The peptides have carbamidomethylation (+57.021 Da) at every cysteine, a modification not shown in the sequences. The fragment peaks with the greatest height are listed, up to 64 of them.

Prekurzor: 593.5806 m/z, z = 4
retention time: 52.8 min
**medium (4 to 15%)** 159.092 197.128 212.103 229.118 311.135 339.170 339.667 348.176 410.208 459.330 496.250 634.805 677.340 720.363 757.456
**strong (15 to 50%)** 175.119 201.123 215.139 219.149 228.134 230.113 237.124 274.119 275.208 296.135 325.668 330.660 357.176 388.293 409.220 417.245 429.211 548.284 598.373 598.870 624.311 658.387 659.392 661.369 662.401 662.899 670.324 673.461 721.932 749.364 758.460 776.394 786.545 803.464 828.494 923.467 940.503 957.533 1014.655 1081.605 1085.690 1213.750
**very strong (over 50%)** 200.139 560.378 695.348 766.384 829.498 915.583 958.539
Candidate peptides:
#1 TGHLSQAAYTQQAVEILTALKK - secure, 99%
Modifications: none
Mass error: +1.1 ppm
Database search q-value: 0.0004
Peak assignments: internal LT-18 = 197.128, internal LS = 201.123, internal TQ-18 = 212.103, internal LT = 215.139, internal VE = 229.118, internal TQ = 230.113, y2 = 275.208, b3 = 296.135, b7-18^2 = 339.170, b7-17^2 = 339.667, b7^2 = 348.176, y3 = 388.293, b4 = 409.220, internal TQQA = 429.211, y4 = 459.330, b5 = 496.250, y5 = 560.378, y11-18^2 = 598.373, y11-17^2 = 598.870, b6 = 624.311, b12-18^2 = 634.805, y12-18^2 = 662.401, y12-17^2 = 662.899, b13-18^2 = 670.324, y6 = 673.461, b7-18 = 677.340, b7 = 695.348, y13^2 = 721.932, b8-17 = 749.364, b8 = 766.384, y7 = 786.545, y14^2 = 803.464, y8 = 915.583, y9 = 1014.655, y10 = 1085.690, y11 = 1213.750

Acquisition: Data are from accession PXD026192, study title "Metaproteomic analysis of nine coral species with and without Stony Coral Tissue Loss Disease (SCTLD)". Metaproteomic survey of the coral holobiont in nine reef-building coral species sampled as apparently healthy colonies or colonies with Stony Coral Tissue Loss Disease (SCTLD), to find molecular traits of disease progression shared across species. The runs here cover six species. Recorded for this sample: organism: Dichocoenia stokesii; material: coral nubbin (tissue with skeleton). Protease for the digest: trypsin. Tandem mass spectra were obtained on Orbitrap Fusion Lumos.